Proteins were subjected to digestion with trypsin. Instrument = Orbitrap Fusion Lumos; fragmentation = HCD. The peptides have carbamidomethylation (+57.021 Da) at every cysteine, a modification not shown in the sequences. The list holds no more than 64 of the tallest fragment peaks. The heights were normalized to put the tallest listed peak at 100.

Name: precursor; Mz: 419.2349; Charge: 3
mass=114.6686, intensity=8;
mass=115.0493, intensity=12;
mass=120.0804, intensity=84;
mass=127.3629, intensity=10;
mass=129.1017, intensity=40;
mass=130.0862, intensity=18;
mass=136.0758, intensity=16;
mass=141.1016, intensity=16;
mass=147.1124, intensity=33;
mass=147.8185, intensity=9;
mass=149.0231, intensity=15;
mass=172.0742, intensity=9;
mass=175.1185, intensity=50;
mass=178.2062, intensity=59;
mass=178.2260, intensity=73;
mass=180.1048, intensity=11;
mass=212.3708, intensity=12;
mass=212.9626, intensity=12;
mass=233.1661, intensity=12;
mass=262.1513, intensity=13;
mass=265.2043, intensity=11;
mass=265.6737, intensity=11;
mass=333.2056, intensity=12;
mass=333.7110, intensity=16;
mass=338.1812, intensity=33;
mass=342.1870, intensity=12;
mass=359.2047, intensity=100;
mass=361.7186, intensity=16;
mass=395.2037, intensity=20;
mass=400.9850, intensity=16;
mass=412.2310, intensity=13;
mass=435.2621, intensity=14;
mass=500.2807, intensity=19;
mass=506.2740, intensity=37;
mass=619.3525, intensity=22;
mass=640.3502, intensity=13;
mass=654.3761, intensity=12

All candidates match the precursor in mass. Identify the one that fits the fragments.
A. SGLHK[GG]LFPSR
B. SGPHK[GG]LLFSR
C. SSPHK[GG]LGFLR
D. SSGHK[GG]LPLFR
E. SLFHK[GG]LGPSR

Option A, SGLHK[GG]LFPSR. The matched b and y ions number 7 for A, 2 for B, 1 for C, 1 for D and 4 for E.

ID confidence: confident, 99%
What each peak is: immonium F 120.0804, y1 175.1185, y3^2+ 180.1048, y2 262.1513, y3 359.2047, b4 395.2037, y4 506.2740, y5 619.3525